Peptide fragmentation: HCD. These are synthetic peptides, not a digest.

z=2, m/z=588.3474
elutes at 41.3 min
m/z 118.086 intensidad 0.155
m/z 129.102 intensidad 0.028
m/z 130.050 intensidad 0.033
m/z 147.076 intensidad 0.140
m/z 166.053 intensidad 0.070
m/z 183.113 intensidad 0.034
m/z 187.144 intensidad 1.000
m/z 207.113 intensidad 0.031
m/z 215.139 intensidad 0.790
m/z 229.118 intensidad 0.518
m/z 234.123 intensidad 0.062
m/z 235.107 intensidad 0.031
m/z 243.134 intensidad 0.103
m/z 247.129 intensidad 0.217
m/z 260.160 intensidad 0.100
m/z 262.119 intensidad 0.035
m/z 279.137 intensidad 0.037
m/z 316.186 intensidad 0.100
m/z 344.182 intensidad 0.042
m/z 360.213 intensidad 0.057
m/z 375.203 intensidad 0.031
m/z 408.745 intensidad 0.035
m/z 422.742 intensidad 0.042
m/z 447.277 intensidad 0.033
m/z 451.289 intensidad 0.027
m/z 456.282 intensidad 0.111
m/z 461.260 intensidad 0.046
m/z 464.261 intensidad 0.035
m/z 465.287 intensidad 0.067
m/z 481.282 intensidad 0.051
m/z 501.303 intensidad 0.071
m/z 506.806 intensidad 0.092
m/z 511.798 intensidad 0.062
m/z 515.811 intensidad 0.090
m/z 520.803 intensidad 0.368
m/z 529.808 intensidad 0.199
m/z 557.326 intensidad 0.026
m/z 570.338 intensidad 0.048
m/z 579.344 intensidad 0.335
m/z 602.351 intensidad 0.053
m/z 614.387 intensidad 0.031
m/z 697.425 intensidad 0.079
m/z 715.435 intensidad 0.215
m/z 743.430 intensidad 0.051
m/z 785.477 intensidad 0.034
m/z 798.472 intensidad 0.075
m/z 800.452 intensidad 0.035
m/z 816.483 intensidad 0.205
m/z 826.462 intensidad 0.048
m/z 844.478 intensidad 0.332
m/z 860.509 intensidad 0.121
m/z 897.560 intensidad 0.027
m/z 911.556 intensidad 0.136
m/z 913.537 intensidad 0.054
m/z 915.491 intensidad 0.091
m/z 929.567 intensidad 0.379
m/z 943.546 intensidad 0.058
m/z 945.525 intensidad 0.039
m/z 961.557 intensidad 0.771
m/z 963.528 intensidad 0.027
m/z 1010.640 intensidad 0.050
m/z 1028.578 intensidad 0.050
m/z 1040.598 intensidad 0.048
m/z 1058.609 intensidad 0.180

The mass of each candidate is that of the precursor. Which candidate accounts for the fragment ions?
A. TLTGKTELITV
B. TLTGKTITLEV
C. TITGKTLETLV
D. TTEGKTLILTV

The answer is B. Totals of matched b and y ions: 12 for A, 18 for B, 15 for C and 5 for D.

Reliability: confident
Fragment assignments: 118.086 y1 | 187.144 a2 | 215.139 b2 | 229.118 y2-H2O | 243.134 int(LE) | 247.129 y2 | 316.186 b3 | 344.182 int(TLE) | 360.213 y3 | 408.745 b8++ | 456.282 b9-H2O++ | 461.260 y4 | 465.287 b9++ | 481.282 y9++ | 501.303 b5 | 520.803 b10-H2O++ | 529.808 b10++ | 579.344 precursor-H2O++ | 602.351 b6 | 697.425 b7-H2O | 715.435 b7 | 785.477 y7-H2O | 798.472 b8-H2O | 816.483 b8 | 860.509 y8 | 911.556 b9-H2O | 929.567 b9 | 943.546 y9-H2O | 961.557 y9 | 1040.598 b10-H2O | 1058.609 b10